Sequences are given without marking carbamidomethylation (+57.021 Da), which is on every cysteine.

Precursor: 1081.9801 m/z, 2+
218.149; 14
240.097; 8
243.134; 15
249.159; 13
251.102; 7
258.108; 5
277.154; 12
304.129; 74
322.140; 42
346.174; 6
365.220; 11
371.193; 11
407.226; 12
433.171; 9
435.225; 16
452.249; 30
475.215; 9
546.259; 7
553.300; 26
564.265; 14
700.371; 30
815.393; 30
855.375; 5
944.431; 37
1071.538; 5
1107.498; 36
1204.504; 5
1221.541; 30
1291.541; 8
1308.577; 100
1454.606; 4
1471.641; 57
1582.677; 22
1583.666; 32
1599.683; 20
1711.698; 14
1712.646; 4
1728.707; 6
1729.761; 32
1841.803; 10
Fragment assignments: 218.15 y2 | 365.22 y3 | 452.25 y4 | 553.30 y5 | 700.37 y6 | 815.39 y7 | 944.43 y8 | 1107.50 y9 | 1221.54 y10 | 1308.58 y11 | 1471.64 y12 | 1599.68 y13 | 1728.71 y14 | 1841.80 y15 | 322.14 b3 | 435.23 b4 | 564.27 b5 | 855.38 b7 | 1711.70 b14 | 1204.50 y10-NH3 | 1291.54 y11-NH3 | 1454.61 y12-NH3 | 1582.68 y13-NH3 | 304.13 b3-H2O | 546.26 b5-H2O | 407.23 a4 | 240.10 internal EQ-H2O | 243.13 internal LE | 249.16 internal YL-CO | 251.10 internal SY | 258.11 internal EQ | 277.15 internal YL | 371.19 internal LEQ
Putative IDs: {"ASYLEQYSNYEDFTSFAK": "99%"}
PTMs: none
Chemical formula: C99H135N21O34
Monoisotopic mass: 2161.9480 Da
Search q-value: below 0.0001
Organism: Sordaria macrospora
Stretches of unproven order: A1-Y3, A17-K18

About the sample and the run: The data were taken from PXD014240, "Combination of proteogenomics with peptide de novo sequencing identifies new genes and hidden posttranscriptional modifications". Material from Sordaria macrospora was analysed. Recorded for this sample: strain: R19027 (wild type); genotype: wild type; genome: PRJNA391581; material: mycelium; time: 7 days; medium: BMM liquid medium; method: trypsin digestion, pH 8. Peptides were produced with trypsin as the protease.